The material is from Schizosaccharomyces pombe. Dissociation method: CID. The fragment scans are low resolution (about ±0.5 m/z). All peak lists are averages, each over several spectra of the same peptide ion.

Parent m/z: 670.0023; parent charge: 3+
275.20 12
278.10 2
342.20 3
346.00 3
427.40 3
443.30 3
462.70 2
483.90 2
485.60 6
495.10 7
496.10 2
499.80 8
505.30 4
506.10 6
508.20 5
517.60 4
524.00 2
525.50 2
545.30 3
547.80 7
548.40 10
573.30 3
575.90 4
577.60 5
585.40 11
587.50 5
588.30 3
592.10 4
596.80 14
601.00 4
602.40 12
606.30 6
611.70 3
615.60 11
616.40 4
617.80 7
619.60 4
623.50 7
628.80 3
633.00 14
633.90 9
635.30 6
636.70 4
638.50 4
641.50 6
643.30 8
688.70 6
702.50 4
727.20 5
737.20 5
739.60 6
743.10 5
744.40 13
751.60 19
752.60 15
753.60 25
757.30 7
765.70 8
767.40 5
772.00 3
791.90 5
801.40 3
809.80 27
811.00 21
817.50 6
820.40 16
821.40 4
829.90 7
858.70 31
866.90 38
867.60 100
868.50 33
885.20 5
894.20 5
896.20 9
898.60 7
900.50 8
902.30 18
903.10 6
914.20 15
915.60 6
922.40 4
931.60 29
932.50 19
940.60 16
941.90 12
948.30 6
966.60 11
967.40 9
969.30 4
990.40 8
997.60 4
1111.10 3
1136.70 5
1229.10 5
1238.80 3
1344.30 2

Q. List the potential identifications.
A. FGWDTHGLPVEHEIDKK, probability 99%

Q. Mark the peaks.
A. 275.20 is y2, 602.40 is y15³⁺, 633.00 is y11²⁺, 744.40 is b6, 753.60 is b13²⁺, 801.40 is b7, 809.80 is b14²⁺ or y14²⁺, 858.70 is b15-H2O²⁺, 867.60 is b15²⁺, 898.60 is y7, 902.30 is y15²⁺, 914.20 is b8, 931.60 is b16²⁺, 997.60 is y8

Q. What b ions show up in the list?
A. b6, b7, b8, b13, b15 and b16.

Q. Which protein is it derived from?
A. Isoleucine--tRNA ligase, cytoplasmic (irs1, O13651), residues 77 to 93.